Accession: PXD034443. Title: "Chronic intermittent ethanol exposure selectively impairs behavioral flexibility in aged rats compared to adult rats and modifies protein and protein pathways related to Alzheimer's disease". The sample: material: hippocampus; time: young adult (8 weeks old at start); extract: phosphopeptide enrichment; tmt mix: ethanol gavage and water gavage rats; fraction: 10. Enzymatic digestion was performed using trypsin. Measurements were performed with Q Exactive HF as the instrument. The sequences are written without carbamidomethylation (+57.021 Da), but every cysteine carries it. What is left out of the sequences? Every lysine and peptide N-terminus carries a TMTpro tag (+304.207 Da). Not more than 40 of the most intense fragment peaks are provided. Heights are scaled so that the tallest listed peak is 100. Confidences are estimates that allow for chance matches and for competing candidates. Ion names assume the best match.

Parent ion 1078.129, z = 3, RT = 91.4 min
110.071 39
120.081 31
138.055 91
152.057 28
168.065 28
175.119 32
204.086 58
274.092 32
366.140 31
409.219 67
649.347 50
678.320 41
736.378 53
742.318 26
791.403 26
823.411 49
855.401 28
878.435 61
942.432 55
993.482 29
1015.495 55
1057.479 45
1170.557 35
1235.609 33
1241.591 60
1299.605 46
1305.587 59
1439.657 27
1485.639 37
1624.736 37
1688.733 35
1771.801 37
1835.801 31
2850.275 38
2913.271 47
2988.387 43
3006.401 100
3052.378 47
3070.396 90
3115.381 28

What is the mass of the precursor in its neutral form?
(m/z − 1.00728) × 3 = 3231.365 Da.

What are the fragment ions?
y1+: 175.119
y3+: 409.219
y6+: 742.318
y7+: 855.401
y8+: 942.432
y11+: 1305.587
b3+: 649.347
b4+: 736.378
b5+: 823.411
b7+: 1057.479
b8+: 1170.557
b9+: 1299.605
y6-CH4SO+: 678.320
y7-CH4SO+: 791.403
y8-CH4SO+: 878.435
y9-CH4SO+: 1015.495
y11-CH4SO+: 1241.591
y15-H3PO4+: 1688.733
y16-H3PO4+: 1835.801
b7-CH4SO+: 993.482
b9-CH4SO+: 1235.609
immonium H: 110.071
immonium F: 120.081

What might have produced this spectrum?
SEQSSM(ox)SIEFGQES(ph)PEHSLAM(ox)DFSR
Confidence in the match: confident, 99%

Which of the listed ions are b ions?
b3, b4, b5, b7, b8 and b9.

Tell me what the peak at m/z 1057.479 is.
The signal at m/z 1057.479 is annotated b7+: the first 7 residues (SEQSSMS), charge 1+.

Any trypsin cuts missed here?
Missed cleavages: none.

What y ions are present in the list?
y1, y3, y6, y7, y8 and y11.